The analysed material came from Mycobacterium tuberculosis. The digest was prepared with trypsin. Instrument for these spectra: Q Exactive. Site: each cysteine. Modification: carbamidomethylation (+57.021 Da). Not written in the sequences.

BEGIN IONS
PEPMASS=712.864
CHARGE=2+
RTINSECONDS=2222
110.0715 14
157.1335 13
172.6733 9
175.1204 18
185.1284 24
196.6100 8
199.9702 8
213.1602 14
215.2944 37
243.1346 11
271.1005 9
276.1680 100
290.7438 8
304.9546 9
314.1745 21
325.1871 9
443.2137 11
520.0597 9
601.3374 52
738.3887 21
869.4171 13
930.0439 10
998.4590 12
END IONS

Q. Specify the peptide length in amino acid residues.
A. A total of 12 residues.

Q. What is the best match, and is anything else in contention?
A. IAELEMHPLDTR 0.99

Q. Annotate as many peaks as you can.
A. 175.1204 -> y1, 276.1680 -> y2, 601.3374 -> y5, 738.3887 -> y6, 869.4171 -> y7, 998.4590 -> y8, 185.1284 -> b2, 314.1745 -> b3, 157.1335 -> a2, 243.1346 -> EL internal, 443.2137 -> AELE internal, 110.0715 -> Imm-H

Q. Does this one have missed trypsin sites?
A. No site was missed.

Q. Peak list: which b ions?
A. b2 and b3.

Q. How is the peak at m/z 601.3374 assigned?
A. m/z 601.3374: y5, the last 5 residues (PLDTR), charge 1+.